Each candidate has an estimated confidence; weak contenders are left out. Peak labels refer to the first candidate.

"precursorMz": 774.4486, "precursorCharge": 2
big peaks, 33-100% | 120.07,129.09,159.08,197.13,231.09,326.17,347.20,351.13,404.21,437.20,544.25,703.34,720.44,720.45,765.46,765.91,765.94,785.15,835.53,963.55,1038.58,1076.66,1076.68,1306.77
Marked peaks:
m/z 347.20: y3 +TAR
m/z 720.44: y6 +FLL
m/z 963.55: y8 +KD
m/z 1076.66: y9 +I
m/z 326.17: b3-NH3
m/z 765.94: prec-NH3++
First choice: QITEIKDFLLTAR, 0.90
Monoisotopic mass: 1546.8719 Da; Mass error: +6.9 ppm; Matched intensity: 24%; From protein: 60S ribosomal protein L38 (CHLRE_07g325746v5, Q8GUQ9); Location: 4-16; Measured neutral mass: 1546.883 Da; Order taken from the database: Q1-E4, K6-D7, F8-L10, T11-R13

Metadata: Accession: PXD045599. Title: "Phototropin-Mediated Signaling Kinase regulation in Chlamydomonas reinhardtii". The sample under study is from Chlamydomonas reinhardtii. Digested with trypsin. The instrument used was TripleTOF 5600.